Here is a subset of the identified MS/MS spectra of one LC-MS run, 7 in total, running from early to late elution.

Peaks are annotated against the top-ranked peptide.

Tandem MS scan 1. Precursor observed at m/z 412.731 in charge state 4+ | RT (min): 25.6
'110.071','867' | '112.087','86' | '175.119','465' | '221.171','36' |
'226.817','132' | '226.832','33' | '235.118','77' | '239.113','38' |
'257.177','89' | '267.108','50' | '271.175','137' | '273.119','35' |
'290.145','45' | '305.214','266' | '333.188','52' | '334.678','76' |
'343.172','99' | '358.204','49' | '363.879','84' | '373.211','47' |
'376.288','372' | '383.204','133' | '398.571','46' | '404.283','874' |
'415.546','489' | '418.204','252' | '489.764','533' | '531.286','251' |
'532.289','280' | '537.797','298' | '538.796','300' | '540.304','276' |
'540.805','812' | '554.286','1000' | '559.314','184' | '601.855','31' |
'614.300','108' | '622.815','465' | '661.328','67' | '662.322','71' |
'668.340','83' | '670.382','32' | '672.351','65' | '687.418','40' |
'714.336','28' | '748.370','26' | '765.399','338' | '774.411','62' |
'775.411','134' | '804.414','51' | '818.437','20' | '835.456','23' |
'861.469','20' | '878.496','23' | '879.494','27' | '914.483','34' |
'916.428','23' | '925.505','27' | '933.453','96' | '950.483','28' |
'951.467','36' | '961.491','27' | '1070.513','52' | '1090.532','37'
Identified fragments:
ion	m/z
y1 +R	175.12
y2 +D	290.15
y3 +Q	418.20
y4 +I	531.29
y5 +H	668.34
y5^2+	334.68
y6 +P	765.40
y6^2+	383.20
y8^2+ +GR	489.76
y9^2+ +E	554.29
y10^2+ +H	622.82
y10^3+	415.55
b1 +(+304.21)-V	404.28
b2^2+ +H	271.18
b3 +E	670.38
b7^2+	559.31
b7^3+	373.21
y2-NH3	273.12
y6-NH3	748.37
y8-NH3	961.49
y9-NH3	1090.53
y10-NH3^2+	614.30
a1	376.29
int(PH)	235.12
int(HE-CO)	239.11
int(HE)	267.11
int(EGR)	343.17
Imm-H	110.07
Imm-R-NH3	112.09
cleaved tag	305.21
Matches:
  (+304.21)-VHEGRPHIQDR (firm)
Matched intensity: 68%; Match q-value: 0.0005

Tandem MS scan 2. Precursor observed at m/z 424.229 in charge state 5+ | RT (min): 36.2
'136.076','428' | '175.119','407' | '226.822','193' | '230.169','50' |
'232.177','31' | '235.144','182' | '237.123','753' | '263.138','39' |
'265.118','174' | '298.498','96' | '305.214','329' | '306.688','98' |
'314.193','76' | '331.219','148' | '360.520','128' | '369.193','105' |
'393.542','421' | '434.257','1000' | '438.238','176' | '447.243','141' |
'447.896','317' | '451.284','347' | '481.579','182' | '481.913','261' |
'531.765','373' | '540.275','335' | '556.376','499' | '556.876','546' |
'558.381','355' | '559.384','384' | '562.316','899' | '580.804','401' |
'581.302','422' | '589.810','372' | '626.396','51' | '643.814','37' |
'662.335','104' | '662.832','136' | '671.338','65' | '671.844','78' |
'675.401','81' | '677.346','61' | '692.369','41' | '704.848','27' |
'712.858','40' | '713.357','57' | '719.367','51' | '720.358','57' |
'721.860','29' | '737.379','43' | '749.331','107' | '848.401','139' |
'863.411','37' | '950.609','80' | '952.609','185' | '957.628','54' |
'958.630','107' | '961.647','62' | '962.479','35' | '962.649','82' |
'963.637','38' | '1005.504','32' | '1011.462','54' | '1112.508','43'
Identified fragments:
ion	m/z
y1 +R	175.12
y2 +R	331.22
y6	737.38
y6^2+	369.19
y7^2+ +R	447.24
y7^3+	298.50
y9^2+ +AD	540.28
y9^3+	360.52
y10^2+ +V	589.81
y10^3+	393.54
y11^2+ +Y	671.34
y11^3+	447.90
y12^2+ +T	721.86
y12^3+	481.58
b1 +(+304.21)-E	434.26
b2 +Q	562.32
b3 +I	675.40
y2-NH3	314.19
y6-H2O	719.37
y6-NH3	720.36
y7-H2O^2+	438.24
y9-NH3^2+	531.77
y10-H2O^2+	580.80
y10-NH3^2+	581.30
y11-H2O^2+	662.34
y11-NH3^2+	662.83
y12-H2O^2+	712.86
y12-NH3^2+	713.36
int(YV-CO)	235.14
int(TY-CO)	237.12
int(YV)	263.14
int(TY)	265.12
Imm-Y	136.08
cleaved tag	305.21
y12^3+ 13C	481.91
y11^2+ 13C	671.84
Matches:
  (+304.21)-EQITYVADRPGHDRR (firm)
Matched intensity: 70%; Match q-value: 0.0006

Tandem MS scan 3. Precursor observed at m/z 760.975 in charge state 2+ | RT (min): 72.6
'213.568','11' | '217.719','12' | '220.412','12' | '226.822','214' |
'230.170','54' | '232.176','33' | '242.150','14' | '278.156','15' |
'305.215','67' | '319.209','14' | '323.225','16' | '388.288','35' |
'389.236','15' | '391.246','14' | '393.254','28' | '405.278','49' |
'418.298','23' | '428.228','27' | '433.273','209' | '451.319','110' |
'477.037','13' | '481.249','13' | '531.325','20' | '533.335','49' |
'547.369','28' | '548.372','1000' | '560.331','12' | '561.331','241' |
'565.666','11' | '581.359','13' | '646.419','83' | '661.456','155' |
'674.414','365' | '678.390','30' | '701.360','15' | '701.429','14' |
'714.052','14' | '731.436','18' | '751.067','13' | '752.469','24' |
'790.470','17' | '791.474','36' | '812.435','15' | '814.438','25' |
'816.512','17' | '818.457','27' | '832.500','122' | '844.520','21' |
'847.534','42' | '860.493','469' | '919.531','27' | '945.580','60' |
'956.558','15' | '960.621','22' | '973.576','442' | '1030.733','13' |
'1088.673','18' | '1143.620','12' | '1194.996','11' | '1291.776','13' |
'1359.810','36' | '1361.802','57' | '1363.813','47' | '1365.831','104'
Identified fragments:
ion	m/z
y1 +K(+304.21)	451.32
y2 +P	548.37
y3 +I	661.46
y4 +W	847.53
y5 +L	960.62
y6 +Q	1088.67
b1 +(+304.21)-Q	433.27
b2 +Q	561.33
b3 +L	674.41
b4 +W	860.49
b5 +I	973.58
b5-NH3	956.56
a1	405.28
a2	533.34
a3	646.42
a4	832.50
a5	945.58
int(QL)	242.15
int(QLW)	428.23
cleaved tag	305.22
Matches:
  (+304.21)-QQLWIPK(+304.21) (firm)
Matched intensity: 75%; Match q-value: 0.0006

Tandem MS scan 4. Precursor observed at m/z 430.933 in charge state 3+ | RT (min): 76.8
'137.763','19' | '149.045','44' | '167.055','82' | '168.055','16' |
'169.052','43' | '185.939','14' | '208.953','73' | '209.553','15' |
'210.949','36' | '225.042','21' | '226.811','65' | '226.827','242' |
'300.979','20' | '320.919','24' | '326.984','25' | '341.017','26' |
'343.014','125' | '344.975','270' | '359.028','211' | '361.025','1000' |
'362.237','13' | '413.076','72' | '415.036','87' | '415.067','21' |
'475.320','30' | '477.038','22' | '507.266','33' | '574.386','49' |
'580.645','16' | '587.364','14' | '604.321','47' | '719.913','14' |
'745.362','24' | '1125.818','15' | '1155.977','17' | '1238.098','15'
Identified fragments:
ion	m/z
y4	507.27
y5 +P	604.32
b1 +(+304.21)-G	362.24
b2 +L	475.32
b3 +V	574.39
Matches:
  (+304.21)-GLVIPAFNR (good)
Matched intensity: 6%; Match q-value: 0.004

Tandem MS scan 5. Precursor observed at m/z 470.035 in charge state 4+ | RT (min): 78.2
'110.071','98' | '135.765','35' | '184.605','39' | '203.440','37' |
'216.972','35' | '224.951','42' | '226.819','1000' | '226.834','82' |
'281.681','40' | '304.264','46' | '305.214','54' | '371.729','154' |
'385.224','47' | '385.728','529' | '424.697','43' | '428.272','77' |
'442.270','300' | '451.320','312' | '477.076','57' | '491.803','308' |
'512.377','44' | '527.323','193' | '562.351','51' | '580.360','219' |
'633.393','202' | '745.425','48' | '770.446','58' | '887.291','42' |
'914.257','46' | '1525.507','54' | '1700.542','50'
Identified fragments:
ion	m/z
y1 +K(+304.21)	451.32
y2 +E	580.36
b3 +(+304.21)-ITN	633.39
b4 +H	770.45
b4^2+	385.73
b5^2+ +L	442.27
b6^2+ +V	491.80
b7^2+ +A	527.32
y2-H2O	562.35
y2-H2O^2+	281.68
Imm-H	110.07
cleaved tag	305.21
Matches:
  (+304.21)-ITNHLVAMIEK(+304.21) (firm)
Matched intensity: 54%; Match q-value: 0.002

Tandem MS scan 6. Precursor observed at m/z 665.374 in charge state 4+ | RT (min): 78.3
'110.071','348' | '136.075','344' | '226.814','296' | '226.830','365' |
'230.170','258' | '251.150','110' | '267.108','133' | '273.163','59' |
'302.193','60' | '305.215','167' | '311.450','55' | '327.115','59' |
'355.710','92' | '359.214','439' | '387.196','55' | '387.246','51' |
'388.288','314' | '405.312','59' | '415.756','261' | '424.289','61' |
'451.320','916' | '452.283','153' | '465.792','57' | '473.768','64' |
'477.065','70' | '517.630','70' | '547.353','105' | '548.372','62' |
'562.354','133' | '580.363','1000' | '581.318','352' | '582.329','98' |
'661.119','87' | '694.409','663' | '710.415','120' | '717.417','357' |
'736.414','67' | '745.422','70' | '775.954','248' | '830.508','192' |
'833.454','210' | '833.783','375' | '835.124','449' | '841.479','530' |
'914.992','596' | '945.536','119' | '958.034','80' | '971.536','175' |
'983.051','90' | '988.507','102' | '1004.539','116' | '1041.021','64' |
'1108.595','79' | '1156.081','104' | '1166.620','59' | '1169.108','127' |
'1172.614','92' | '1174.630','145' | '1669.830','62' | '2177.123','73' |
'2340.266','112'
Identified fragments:
ion	m/z
y1 +K(+304.21)	451.32
y2 +E	580.36
y3 +H	717.42
y3^2+	359.21
y4 +L	830.51
y4^2+	415.76
y5 +D	945.54
y6 +Y	1108.60
y10^2+	983.05
y12^3+ +EL	736.41
b1 +(+304.21)-F	452.28
b2 +E	581.32
b3 +L	694.41
b4 +F	841.48
b5 +Y	1004.54
b7^2+ +NK(+304.21)	775.95
b9^2+ +YD	914.99
b10^2+ +L	971.54
y2-H2O	562.35
a1	424.29
parent-NH3^4+	661.12
int(LH)	251.15
int(HE)	267.11
int(NK(+304.21))	547.35
int(YNK(+304.21))	710.42
Imm-H	110.07
Imm-Y	136.08
cleaved tag	305.22
Matches:
  (+304.21)-FELFYNK(+304.21)YDLHEK(+304.21) (firm)
Matched intensity: 65%; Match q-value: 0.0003

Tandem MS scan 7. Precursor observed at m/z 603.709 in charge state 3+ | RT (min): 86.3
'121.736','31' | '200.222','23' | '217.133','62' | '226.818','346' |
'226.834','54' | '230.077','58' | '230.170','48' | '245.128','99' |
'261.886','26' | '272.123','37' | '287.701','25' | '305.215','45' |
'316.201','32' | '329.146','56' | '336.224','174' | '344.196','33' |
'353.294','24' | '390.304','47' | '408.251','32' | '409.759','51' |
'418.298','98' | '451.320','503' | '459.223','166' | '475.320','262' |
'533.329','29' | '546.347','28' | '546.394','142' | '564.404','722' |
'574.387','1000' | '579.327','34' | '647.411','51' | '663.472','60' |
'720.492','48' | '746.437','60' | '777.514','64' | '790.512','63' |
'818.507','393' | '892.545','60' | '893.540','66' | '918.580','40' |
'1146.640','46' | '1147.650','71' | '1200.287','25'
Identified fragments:
ion	m/z
y1 +K(+304.21)	451.32
y2 +I	564.40
y3 +V	663.47
y4 +G	720.49
y5 +G	777.51
y6 +D	892.55
b1 +(+304.21)-I	418.30
b2 +G	475.32
b3 +V	574.39
b5 +PF	818.51
b9	1146.64
a1	390.30
a3	546.39
a5	790.51
int(PF-CO)	217.13
int(DGG)	230.08
int(PF)	245.13
int(VDG)	272.12
int(VDGG)	329.15
int(VPF)	344.20
int(PFVD)	459.22
cleaved tag	305.22
y6 13C	893.54
Matches:
  (+304.21)-IGVPFVDGGVIK(+304.21) (firm)
Matched intensity: 77%; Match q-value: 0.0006

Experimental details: Digestion was done with trypsin. Spectra from Orbitrap Fusion Lumos.